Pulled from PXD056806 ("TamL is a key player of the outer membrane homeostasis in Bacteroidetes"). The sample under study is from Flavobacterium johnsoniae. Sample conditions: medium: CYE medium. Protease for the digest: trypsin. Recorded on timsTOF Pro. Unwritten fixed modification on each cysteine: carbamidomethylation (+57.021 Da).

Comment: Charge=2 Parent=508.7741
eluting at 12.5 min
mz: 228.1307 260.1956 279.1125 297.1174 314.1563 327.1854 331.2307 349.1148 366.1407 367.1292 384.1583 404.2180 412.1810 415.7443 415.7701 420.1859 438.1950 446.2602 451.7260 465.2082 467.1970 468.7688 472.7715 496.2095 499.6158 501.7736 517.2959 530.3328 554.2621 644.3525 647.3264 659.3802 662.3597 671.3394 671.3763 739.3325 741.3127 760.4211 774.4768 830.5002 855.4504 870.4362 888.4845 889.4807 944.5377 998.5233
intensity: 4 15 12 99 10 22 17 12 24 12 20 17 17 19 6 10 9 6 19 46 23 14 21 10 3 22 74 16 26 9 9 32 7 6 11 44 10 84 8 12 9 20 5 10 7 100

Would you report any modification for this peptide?
Yes. Present: deamidation on N7.

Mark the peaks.
260.20 = y2, 331.23 = y3, 446.26 = y4, 517.30 = y5, 760.42 = y8, 888.48 = y9, 870.44 = b9, 297.12 = b3-NH3, 384.16 = b4-NH3, 554.26 = b6-NH3, 739.33 = b8-H2O

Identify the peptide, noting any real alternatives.
QQGSVAN[Deamidated]AIK, 98%